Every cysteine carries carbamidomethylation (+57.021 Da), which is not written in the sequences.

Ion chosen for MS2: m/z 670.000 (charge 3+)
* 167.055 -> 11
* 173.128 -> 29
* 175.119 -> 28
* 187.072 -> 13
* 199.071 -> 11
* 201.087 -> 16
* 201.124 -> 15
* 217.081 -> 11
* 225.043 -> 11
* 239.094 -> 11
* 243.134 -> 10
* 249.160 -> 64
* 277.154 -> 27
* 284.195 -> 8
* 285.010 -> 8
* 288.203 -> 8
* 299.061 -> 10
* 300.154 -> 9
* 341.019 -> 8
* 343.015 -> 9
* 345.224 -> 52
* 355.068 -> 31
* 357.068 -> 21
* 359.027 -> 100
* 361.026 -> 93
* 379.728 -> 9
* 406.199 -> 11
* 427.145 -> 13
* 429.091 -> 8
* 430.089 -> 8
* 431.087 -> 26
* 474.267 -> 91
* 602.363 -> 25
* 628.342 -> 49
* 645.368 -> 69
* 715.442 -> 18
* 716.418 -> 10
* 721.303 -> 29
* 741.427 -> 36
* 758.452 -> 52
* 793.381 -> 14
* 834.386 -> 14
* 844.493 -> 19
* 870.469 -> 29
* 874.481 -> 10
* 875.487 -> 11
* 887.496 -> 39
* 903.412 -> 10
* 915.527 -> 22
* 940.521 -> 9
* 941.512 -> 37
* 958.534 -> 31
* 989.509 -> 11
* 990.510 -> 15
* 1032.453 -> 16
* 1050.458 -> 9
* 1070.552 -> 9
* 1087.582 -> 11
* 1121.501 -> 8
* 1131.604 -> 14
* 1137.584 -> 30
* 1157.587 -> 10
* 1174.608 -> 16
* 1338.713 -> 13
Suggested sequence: YLEEGELSEAEIK(carb)EGLR
Reliability: good
Next best: n/a
Modifications: carbamylation on K13
Elemental formula: C86H138N22O33
Theoretical neutral mass: 2006.9797 Da
Taxon: Pseudomonas aeruginosa
Order taken from the database: Y1-L2, E4-E6
Assigned peaks:
173.128,internal-LS-CO
175.119,y1
187.072,internal-EG
199.071,internal-SE-H2O
201.087,internal-EA
201.124,internal-LS
217.081,internal-SE
243.134,internal-LE
249.160,a2
277.154,b2
288.203,y2
300.154,internal-GEL
345.224,y3
379.728,y6²⁺
406.199,b3
474.267,y4
628.342,y5-NH3
645.368,y5
721.303,b6
741.427,y6-NH3
758.452,y6
793.381,y14-NH3²⁺
834.386,b7
870.469,y7-NH3
887.496,y7
903.412,b8-H2O
940.521,y8-H2O
941.512,y8-NH3
958.534,y8
1032.453,b9-H2O
1050.458,b9
1070.552,y9-NH3
1087.582,y9
1121.501,b10
1157.587,y10-NH3
1174.608,y10

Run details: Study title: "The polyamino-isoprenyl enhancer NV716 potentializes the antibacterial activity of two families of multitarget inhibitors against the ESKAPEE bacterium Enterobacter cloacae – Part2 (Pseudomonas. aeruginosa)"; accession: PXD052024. Organism(s): Pseudomonas aeruginosa BWHPSA046. Sample conditions: strain: PAO1; material: total cell lysate; extract: streptavidin enrichment of desthiobiotin-clicked proteins. The enzyme used for digestion was trypsin. Note that the instrument was Q Exactive Plus. Note that fragments of known charge are reported as if singly charged.